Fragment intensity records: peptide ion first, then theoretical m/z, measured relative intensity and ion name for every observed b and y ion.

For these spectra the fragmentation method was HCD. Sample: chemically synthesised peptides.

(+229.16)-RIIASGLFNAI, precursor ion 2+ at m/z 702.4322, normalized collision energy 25
(132.1019 m/z, 200) [y1],(203.1390 m/z, 600) [y2],(317.1819 m/z, 500) [y3],(386.2713 m/z, 200) [b1],(414.2687 m/z, 100) [b6 2+],(464.2504 m/z, 300) [y4],(470.8107 m/z, 600) [b7 2+],(499.3554 m/z, 100) [b2],(544.3449 m/z, 1700) [b8 2+],(601.3664 m/z, 7300) [b9 2+],
(612.4395 m/z, 400) [b3],(636.8849 m/z, 10000) [b10 2+],(683.4766 m/z, 300) [b4],(770.5086 m/z, 200) [b5],(827.5300 m/z, 100) [b6],(940.6141 m/z, 600) [b7],(1087.6825 m/z, 600) [b8],(1201.7255 m/z, 200) [b9]

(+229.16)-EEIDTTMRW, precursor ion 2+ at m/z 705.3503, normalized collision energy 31
(205.0972 m/z, 600) [y1],(359.2128 m/z, 1700) [b1],(361.1983 m/z, 300) [y2],(488.2554 m/z, 2300) [b2],(492.2387 m/z, 300) [y3],(593.2864 m/z, 300) [y4],(601.3395 m/z, 1200) [b3],(603.3053 m/z, 2900) [b8 2+],(694.3341 m/z, 7798) [y5],(716.3664 m/z, 10000) [b4],
(809.3610 m/z, 800) [y6],(817.4141 m/z, 1500) [b5],(918.4617 m/z, 2200) [b6],(922.4451 m/z, 1000) [y7],(1049.5022 m/z, 1000) [b7],(1051.4877 m/z, 1600) [y8]

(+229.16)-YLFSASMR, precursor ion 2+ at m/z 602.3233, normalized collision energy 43
(175.1190 m/z, 10000) [y1],(306.1594 m/z, 1000) [y2],(393.1915 m/z, 700) [y3],(393.2336 m/z, 6602) [b1],(464.2286 m/z, 800) [y4],(506.3176 m/z, 5698) [b2],(551.2606 m/z, 1300) [y5],(653.3860 m/z, 3601) [b3],(698.3290 m/z, 1600) [y6],(740.4180 m/z, 3601) [b4],
(898.4872 m/z, 1200) [b6]

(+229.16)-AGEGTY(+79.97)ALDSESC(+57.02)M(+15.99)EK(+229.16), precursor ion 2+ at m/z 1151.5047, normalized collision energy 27
(301.2073 m/z, 3501) [b1],(358.2288 m/z, 1500) [b2],(376.2757 m/z, 4900) [y1],(487.2714 m/z, 7202) [b3],(505.3183 m/z, 1600) [y2],(544.2928 m/z, 1000) [b4],(645.3405 m/z, 900) [b5],(812.3844 m/z, 1000) [y4],(888.3702 m/z, 1200) [b6],(899.4164 m/z, 3301) [y5],
(959.4073 m/z, 1400) [b7],(1028.4590 m/z, 500) [y6],(1072.4913 m/z, 2400) [b8],(1115.4911 m/z, 9502) [y7],(1187.5183 m/z, 10000) [b9],(1230.5179 m/z, 2600) [y8],(1343.6021 m/z, 800) [y9],(1403.5929 m/z, 1500) [b11],(1414.6392 m/z, 1100) [y10],(1815.7379 m/z, 1500) [y13],
(1926.7336 m/z, 800) [b15]

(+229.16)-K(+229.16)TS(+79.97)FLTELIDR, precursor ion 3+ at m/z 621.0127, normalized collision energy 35
(175.1190 m/z, 10000) [y1],(290.1459 m/z, 500) [y2],(294.2177 m/z, 1200) [b1 2+],(344.7415 m/z, 1500) [b2 2+],(403.2299 m/z, 400) [y3],(428.2407 m/z, 400) [b3 2+],(501.7749 m/z, 200) [b4 2+],(516.3140 m/z, 2100) [y4],(558.3170 m/z, 1600) [b5 2+],(587.4281 m/z, 200) [b1],
(645.3566 m/z, 800) [y5],(673.3621 m/z, 1400) [b7 2+],(729.9041 m/z, 900) [b8 2+],(746.4043 m/z, 2300) [y6],(786.4462 m/z, 700) [b9 2+],(843.9596 m/z, 1200) [b10 2+],(859.4883 m/z, 800) [y7],(1006.5568 m/z, 1600) [y8]

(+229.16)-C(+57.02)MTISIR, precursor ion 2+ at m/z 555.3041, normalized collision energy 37
(175.1190 m/z, 10000) [y1],(288.2030 m/z, 700) [y2],(375.2350 m/z, 600) [y3],(390.2009 m/z, 2300) [b1],(488.3191 m/z, 500) [y4],(521.2413 m/z, 1801) [b2],(589.3668 m/z, 700) [y5],(622.2890 m/z, 4399) [b3],(720.4073 m/z, 1500) [y6],(735.3731 m/z, 2600) [b4],
(822.4051 m/z, 4099) [b5]

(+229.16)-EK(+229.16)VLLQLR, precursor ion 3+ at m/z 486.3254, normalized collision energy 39
(175.1190 m/z, 8301) [y1],(288.2030 m/z, 700) [y2],(358.7390 m/z, 1700) [b2 2+],(359.2128 m/z, 1100) [b1],(408.2732 m/z, 5000) [b3 2+],(416.2616 m/z, 900) [y3],(464.8152 m/z, 10000) [b4 2+],(521.3572 m/z, 7402) [b5 2+],(529.3456 m/z, 1700) [y4],(549.8817 m/z, 1899) [y7 2+],
(585.3865 m/z, 7900) [b6 2+],(641.9286 m/z, 2200) [b7 2+],(642.4297 m/z, 2500) [y5],(741.4981 m/z, 1000) [y6],(928.6232 m/z, 300) [b4]

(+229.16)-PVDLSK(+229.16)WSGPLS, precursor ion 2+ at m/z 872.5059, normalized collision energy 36
(316.1867 m/z, 700) [y3],(426.2914 m/z, 1700) [b2],(460.2402 m/z, 300) [y5],(541.3184 m/z, 10000) [b3],(549.8498 m/z, 2400) [b6 2+],(642.8895 m/z, 3101) [b7 2+],(646.3195 m/z, 300) [y6],(654.4024 m/z, 1801) [b4],(686.4055 m/z, 4600) [b8 2+],(714.9162 m/z, 5400) [b9 2+],
(741.4344 m/z, 1700) [b5],(763.4426 m/z, 1700) [b10 2+],(819.9846 m/z, 4299) [b11 2+],(1003.5774 m/z, 1899) [y7],(1090.6094 m/z, 2000) [y8],(1098.6923 m/z, 1600) [b6],(1203.6935 m/z, 4800) [y9],(1284.7716 m/z, 500) [b7],(1318.7205 m/z, 2200) [y10],(1371.8037 m/z, 500) [b8],
(1417.7888 m/z, 600) [y11],(1428.8251 m/z, 600) [b9]

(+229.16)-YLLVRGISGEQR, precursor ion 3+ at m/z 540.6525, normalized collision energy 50
(175.1190 m/z, 6401) [y1],(303.1775 m/z, 5698) [y2],(393.2336 m/z, 10000) [b1],(432.2201 m/z, 200) [y3],(437.7892 m/z, 600) [b5 2+],(466.3000 m/z, 300) [b6 2+],(489.2416 m/z, 800) [y4],(506.3176 m/z, 9800) [b2],(522.8420 m/z, 200) [b7 2+],(566.3580 m/z, 200) [b8 2+],
(576.2736 m/z, 2100) [y5],(594.8687 m/z, 200) [b9 2+],(614.3621 m/z, 100) [y11 2+],(619.4017 m/z, 5298) [b3],(659.3900 m/z, 100) [b10 2+],(689.3577 m/z, 400) [y6],(718.4701 m/z, 1300) [b4],(746.3792 m/z, 2200) [y7],(931.5927 m/z, 200) [b6],(1114.6327 m/z, 100) [y10]

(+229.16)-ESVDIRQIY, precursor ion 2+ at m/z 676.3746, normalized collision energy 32
(182.0812 m/z, 300) [y1],(295.1652 m/z, 200) [y2],(359.2128 m/z, 700) [b1],(446.2448 m/z, 500) [b2],(465.2663 m/z, 1300) [b6 2+],(529.2956 m/z, 700) [b7 2+],(545.3132 m/z, 600) [b3],(579.3250 m/z, 200) [y4],(585.8376 m/z, 700) [b8 2+],(660.3402 m/z, 10000) [b4],
(692.4090 m/z, 9102) [y5],(773.4243 m/z, 800) [b5],(807.4359 m/z, 200) [y6],(906.5043 m/z, 100) [y7],(929.5254 m/z, 200) [b6],(993.5364 m/z, 800) [y8]

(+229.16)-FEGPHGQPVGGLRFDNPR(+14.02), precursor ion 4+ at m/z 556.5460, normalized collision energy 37
(189.1346 m/z, 700) [y1],(286.1874 m/z, 800) [y2],(311.1751 m/z, 100) [y7 3+],(377.2386 m/z, 600) [b1],(399.2108 m/z, 3899) [b5 2+],(400.2303 m/z, 3601) [y3],(414.5632 m/z, 300) [y11 3+],(427.7216 m/z, 3000) [b6 2+],(491.7508 m/z, 3301) [b7 2+],(494.7698 m/z, 100) [y8 2+],
(506.2812 m/z, 1700) [b2],(515.2573 m/z, 300) [y4],(521.9428 m/z, 600) [y14 3+],(523.2805 m/z, 1200) [y9 2+],(540.2772 m/z, 200) [b8 2+],(554.2938 m/z, 200) [y15 3+],(563.3027 m/z, 8501) [b3],(572.8147 m/z, 900) [y10 2+],(573.3009 m/z, 1100) [y16 3+],(589.8114 m/z, 100) [b9 2+],
(608.6512 m/z, 1200) [b15 3+],(616.3151 m/z, 100) [y17 3+],(621.3411 m/z, 10000) [y11 2+],(646.6655 m/z, 300) [b16 3+],(646.8329 m/z, 300) [b11 2+],(660.3555 m/z, 1500) [b4],(662.3256 m/z, 600) [y5],(685.3704 m/z, 1100) [y12 2+],(713.8811 m/z, 6299) [y13 2+],(782.4106 m/z, 1100) [y14 2+],
(797.4144 m/z, 300) [b5],(854.4358 m/z, 400) [b6],(859.4477 m/z, 200) [y16 2+],(982.4944 m/z, 200) [b7]

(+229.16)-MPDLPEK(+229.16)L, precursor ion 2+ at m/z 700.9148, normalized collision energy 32
(358.2312 m/z, 200) [y4 2+],(361.2107 m/z, 10000) [b1],(414.7733 m/z, 100) [y5 2+],(458.2635 m/z, 100) [b2],(489.3598 m/z, 1200) [y2],(520.8131 m/z, 600) [y7 2+],(573.2904 m/z, 5898) [b3],(618.4024 m/z, 200) [y3],(635.3675 m/z, 1300) [b7 2+],(686.3745 m/z, 2000) [b4],
(715.4551 m/z, 4299) [y4],(828.5392 m/z, 4299) [y5],(912.4698 m/z, 500) [b6],(943.5662 m/z, 300) [y6],(1040.6189 m/z, 7002) [y7]

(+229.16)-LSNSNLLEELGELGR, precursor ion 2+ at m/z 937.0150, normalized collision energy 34
(175.1190 m/z, 5000) [y1],(232.1404 m/z, 1666) [y2],(343.2543 m/z, 10000) [b1],(345.2245 m/z, 7500) [y3],(430.2863 m/z, 3333) [b2],(531.2885 m/z, 2500) [y5],(544.3292 m/z, 3333) [b3],(631.3613 m/z, 2500) [b4],(644.3726 m/z, 6665) [y6],(745.4042 m/z, 7500) [b5],
(773.4152 m/z, 5000) [y7],(858.4882 m/z, 8335) [b6],(902.4578 m/z, 3333) [y8],(971.5723 m/z, 5000) [b7],(1015.5419 m/z, 3333) [y9],(1100.6149 m/z, 5000) [b8],(1128.6259 m/z, 1666) [y10],(1229.6575 m/z, 5000) [b9],(1242.6688 m/z, 1666) [y11],(1329.7009 m/z, 2500) [y12],
(1342.7416 m/z, 1666) [b10],(1399.7631 m/z, 833) [b11],(1443.7438 m/z, 2500) [y13],(1528.8057 m/z, 1666) [b12],(1530.7759 m/z, 8335) [y14],(1698.9111 m/z, 1666) [b14]